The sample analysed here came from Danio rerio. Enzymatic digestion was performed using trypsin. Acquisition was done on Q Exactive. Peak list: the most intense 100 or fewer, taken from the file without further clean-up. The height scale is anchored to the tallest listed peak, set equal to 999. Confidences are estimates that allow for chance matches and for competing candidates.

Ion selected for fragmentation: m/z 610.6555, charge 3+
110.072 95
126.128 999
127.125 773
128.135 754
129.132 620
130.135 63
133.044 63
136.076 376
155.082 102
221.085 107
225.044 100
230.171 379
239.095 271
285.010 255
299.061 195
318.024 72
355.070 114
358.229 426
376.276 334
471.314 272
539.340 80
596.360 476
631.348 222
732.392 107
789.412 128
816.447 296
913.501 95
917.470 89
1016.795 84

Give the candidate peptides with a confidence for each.
(+229.16)-QLC(+57.02)TGQPGYGYK(+229.16)
Confidence in the match: confident

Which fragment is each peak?
126.128	tag reporter
127.125	tag reporter
128.135	tag reporter
129.132	tag reporter
130.135	tag reporter
133.044	immonium C(cam)
136.076	immonium Y
155.082	internal PG
230.171	cleaved tag
358.229	b1
376.276	y1
471.314	b2
539.340	y2
596.360	y3
631.348	b3
732.392	b4
789.412	b5
816.447	y5
913.501	y6
917.470	b6